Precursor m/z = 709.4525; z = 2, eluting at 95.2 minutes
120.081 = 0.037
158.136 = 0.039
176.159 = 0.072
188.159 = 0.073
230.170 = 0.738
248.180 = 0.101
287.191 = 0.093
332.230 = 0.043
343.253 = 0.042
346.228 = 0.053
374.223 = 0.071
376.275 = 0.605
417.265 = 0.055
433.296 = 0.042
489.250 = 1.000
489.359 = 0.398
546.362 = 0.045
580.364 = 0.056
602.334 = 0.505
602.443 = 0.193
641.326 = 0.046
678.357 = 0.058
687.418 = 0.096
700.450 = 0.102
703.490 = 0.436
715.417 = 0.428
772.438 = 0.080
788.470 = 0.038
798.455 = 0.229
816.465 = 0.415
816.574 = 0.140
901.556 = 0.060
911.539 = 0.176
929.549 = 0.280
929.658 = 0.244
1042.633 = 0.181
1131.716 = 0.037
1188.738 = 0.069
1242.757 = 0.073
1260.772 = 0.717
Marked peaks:
whole tag	230.170
b1+	287.191
a2+	346.228
b2+	374.223
y1+	376.275
b3+	489.250
y2+	489.359
b4+	602.334
y3+	602.443
a5+	687.418
precursor-H2O++	700.450
y4+	703.490
b5+	715.417
a6+	788.470
b6-H2O+	798.455
b6+	816.465
y5+	816.574
a7+	901.556
b7-H2O+	911.539
b7+	929.549
y6+	929.658
b8+	1042.633
y8+	1131.716
Proposed sequence: [TMT6plex]-GSDLITIIK[TMT6plex], probability 0.99
Mods: a TMT 6/10/11-plex tag on the N-terminus and a TMT 6/10/11-plex tag on K9
Share of listed intensity explained: 80%
Bonds covered: 8 of 8
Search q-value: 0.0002
Protein: Ejaculatory bulb-specific protein 1 (Ebp, Q9U6L5)
Organism: Drosophila melanogaster
Residues whose order the peaks leave open: none

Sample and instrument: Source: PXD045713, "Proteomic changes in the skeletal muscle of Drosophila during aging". The biological material was derived from Drosophila melanogaster. Recorded for this sample: run type: fraction series; strain: w1118; material: thorax (skeletal muscle), male; mixed conditions: age 1 week and 8 weeks; fraction: 1. Peptides were generated by digestion with trypsin. Precursors were fragmented using HCD; instrument: Orbitrap Fusion.